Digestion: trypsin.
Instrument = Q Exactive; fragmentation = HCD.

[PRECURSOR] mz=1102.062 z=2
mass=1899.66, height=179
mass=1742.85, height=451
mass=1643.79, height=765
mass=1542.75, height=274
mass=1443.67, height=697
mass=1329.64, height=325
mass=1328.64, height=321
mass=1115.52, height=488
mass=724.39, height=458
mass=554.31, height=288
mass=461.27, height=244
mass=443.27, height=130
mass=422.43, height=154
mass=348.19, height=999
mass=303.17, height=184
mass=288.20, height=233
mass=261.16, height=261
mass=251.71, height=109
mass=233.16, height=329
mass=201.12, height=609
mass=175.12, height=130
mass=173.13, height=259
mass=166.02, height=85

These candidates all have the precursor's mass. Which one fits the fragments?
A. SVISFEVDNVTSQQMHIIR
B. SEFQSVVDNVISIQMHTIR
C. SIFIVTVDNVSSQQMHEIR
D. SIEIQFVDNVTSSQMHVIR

Choice C, SIFIVTVDNVSSQQMHEIR.

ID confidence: 99%
Peak identities: 173.13 is a2+, 175.12 is y1+, 201.12 is b2+, 233.16 is internal-IF-CO, 261.16 is internal-IF, 288.20 is y2+, 348.19 is b3+, 443.27 is b4-H2O+, 461.27 is b4+, 554.31 is y4+, 1115.52 is y9+, 1328.64 is y11+, 1329.64 is y11+ isotope, 1443.67 is y12+, 1542.75 is y13+, 1643.79 is y14+, 1742.85 is y15+